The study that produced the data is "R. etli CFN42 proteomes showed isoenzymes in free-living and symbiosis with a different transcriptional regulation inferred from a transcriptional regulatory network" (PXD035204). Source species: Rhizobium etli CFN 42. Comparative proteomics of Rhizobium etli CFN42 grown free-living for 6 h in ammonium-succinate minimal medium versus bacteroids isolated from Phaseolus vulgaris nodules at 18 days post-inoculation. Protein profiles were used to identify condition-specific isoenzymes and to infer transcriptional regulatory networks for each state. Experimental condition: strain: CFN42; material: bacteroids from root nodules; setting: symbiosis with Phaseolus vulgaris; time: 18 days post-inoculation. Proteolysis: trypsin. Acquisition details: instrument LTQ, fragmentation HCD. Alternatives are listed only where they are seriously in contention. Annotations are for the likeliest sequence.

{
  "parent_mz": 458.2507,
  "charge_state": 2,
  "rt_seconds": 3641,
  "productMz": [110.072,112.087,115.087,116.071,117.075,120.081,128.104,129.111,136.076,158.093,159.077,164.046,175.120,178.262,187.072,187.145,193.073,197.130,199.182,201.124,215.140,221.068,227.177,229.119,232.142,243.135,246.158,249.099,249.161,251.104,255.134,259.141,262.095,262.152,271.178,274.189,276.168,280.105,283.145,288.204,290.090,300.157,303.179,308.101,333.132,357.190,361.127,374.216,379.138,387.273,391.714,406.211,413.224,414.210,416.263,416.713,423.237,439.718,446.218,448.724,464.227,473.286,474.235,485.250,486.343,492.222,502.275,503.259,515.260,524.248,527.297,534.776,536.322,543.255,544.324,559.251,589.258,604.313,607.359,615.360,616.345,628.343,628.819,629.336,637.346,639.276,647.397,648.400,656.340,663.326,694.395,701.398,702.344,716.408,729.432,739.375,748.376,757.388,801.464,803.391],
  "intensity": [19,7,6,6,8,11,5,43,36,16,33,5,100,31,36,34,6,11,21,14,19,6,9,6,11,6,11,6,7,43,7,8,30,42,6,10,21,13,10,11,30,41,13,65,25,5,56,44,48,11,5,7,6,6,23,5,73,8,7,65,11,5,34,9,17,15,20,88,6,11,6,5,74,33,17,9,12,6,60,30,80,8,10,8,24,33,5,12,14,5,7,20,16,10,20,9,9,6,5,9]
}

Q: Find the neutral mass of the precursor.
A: Subtract 1.00728 from the m/z and multiply the result by 2: 914.487 Da.

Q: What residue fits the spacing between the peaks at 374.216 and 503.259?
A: With a residue mass of 129.043, glutamine (Q) with deamidation matches the gap of 129.043.

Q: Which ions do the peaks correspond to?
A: 112.087 is imm R-NH3, 158.093 is y1-NH3, 159.077 is a2, 175.120 is y1, 187.072 is b2, 246.158 is y2, 300.157 is b3, 303.179 is y3, 357.190 is y4-NH3, 374.216 is y4, 503.259 is y5, 616.345 is y6, 729.432 is y7

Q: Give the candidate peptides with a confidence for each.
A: DALIQ(deam)AGAR
Certainty: confident, 98%